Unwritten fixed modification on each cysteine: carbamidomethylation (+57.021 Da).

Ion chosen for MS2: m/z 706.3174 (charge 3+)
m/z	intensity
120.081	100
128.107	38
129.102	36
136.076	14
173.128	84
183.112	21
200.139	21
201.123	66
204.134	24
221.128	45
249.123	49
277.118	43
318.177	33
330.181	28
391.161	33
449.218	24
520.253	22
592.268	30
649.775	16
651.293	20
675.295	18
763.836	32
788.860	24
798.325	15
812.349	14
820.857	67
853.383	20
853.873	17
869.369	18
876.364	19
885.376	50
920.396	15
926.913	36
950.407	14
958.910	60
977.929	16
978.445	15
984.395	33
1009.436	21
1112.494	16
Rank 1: VTFENIDDAKDAM(+15.99)MAMNGK
P(correct): 0.95
Competing matches: VTFENIDDAKDAMM(+15.99)AMNGK - 0.05
Calculated monoisotopic mass: 2115.9275 Da | Precursor mass error: +1.3 ppm | From protein: Cold-inducible RNA-binding protein (CIRBP, Q14011) | Location: 52-70 | Precursor neutral mass: 2115.930 Da | Residues whose order the peaks leave open: I6-D7, G18-K19
Peak identities, taking the likeliest candidate: 204.134 y2 | 318.177 y3 | 449.218 y4 | 520.253 y5 | 651.293 y6 | 798.325 y7 | 869.369 y8 | 984.395 y9 | 1112.494 y10 | 592.268 y11(2+) | 649.775 y12(2+) | 763.836 y14(2+) | 820.857 y15(2+) | 885.376 y16(2+) | 958.910 y17(2+) | 1009.436 y18(2+) | 201.123 b2 | 129.102 y1-H2O | 391.161 y7-NH3(2+) | 920.396 y9-CH4SO | 788.860 y15-CH4SO(2+) | 812.349 y15-NH3(2+) | 853.383 y16-CH4SO(2+) | 876.364 y16-H2O(2+) | 926.913 y17-CH4SO(2+) | 950.407 y17-NH3(2+) | 183.112 b2-H2O | 330.181 b3-H2O | 173.128 a2 | 200.139 internal-AK | 221.128 internal-TF-CO | 249.123 internal-TF | 277.118 internal-FE | 120.081 immonium F

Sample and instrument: The sample analysed here came from Homo sapiens. Precursor fragmentation: HCD.